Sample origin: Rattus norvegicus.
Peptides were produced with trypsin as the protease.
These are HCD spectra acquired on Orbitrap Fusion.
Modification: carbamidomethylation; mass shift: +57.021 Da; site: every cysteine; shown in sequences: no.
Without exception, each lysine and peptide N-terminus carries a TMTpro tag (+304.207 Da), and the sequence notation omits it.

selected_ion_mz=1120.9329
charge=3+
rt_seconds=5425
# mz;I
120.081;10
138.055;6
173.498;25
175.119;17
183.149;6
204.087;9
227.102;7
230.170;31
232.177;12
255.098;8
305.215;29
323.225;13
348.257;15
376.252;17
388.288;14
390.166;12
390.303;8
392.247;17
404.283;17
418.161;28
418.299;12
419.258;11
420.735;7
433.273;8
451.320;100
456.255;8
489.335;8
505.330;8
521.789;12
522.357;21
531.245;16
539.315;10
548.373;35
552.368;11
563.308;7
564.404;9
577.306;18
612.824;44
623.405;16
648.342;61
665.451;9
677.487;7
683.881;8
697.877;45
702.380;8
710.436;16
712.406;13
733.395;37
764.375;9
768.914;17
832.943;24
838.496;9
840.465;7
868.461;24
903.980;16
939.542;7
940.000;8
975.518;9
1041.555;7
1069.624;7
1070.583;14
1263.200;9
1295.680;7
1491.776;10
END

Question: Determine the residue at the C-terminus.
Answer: Lysine [K].

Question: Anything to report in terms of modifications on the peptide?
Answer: The answer is no.

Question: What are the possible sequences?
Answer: AAQHQANQAAVAAQAAAAAATVMTQSTAK, probability 0.99

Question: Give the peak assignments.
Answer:
| m/z | ion |
|---|---|
| 451.320 | y1 +K |
| 522.357 | y2 +A |
| 623.405 | y3 +T |
| 710.436 | y4 +S |
| 838.496 | y5 +Q |
| 939.542 | y6 +T |
| 1070.583 | y7 +M |
| 376.252 | b1 +A |
| 712.406 | b4 +AQH |
| 840.465 | b5 +Q |
| 420.735 | b5++ |
| 456.255 | b6++ +A |
| 577.306 | b8++ +NQ |
| 612.824 | b9++ +A |
| 1295.680 | b10 +A |
| 648.342 | b10++ |
| 697.877 | b11++ +V |
| 733.395 | b12++ +A |
| 768.914 | b13++ +A |
| 832.943 | b14++ +Q |
| 868.461 | b15++ +A |
| 903.980 | b16++ +A |
| 505.330 | y2-NH3 |
| 940.000 | y17-NH3++ |
| 975.518 | y18-NH3++ |
| 348.257 | a1 |
| 305.215 | cleaved tag |

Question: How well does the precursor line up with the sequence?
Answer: Since the calculated m/z is 1120.9361, the error works out to -2.9 ppm.

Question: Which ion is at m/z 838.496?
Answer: For m/z 838.496, the assignment is y5: the last 5 residues (QSTAK), charge 1+.

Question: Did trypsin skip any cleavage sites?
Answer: No.